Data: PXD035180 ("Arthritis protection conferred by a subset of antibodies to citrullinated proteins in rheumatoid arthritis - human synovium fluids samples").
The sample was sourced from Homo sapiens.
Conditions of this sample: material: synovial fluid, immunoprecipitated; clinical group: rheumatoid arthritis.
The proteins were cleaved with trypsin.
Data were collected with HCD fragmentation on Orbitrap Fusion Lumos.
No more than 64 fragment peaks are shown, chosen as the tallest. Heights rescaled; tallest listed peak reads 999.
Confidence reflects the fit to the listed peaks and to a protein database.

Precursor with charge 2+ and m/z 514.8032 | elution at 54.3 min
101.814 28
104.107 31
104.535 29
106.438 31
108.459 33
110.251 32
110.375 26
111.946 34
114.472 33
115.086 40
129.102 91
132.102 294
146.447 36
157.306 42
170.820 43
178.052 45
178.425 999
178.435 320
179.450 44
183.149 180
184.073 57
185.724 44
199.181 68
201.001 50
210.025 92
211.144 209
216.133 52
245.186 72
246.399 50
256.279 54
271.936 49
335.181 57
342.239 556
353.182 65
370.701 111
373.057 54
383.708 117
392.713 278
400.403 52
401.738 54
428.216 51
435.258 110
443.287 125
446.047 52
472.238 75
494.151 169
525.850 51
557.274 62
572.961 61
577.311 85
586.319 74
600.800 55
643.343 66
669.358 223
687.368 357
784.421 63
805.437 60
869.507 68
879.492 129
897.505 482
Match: SKEQLTPLI (prob. 0.98)
Molecular formula: C46H81N11O15; Precursor error: +0.5 ppm; Precursor neutral mass: 1027.592 Da; Termini: one end was not made by the enzyme
Peaks accounted for:
132.102: y1 +I
245.186: y2 +L
342.239: y3 +P
443.287: y4 +T
216.133: b2 +SK
586.319: b5 +EQL
687.368: b6 +T
784.421: b7 +P
392.713: b7(2+)
897.505: b8 +L
669.358: b6-18
335.181: b6-18(2+)
383.708: b7-18(2+)
879.492: b8-18
869.507: a8
183.149: internal PL-28
211.144: internal PL
472.238: internal EQLT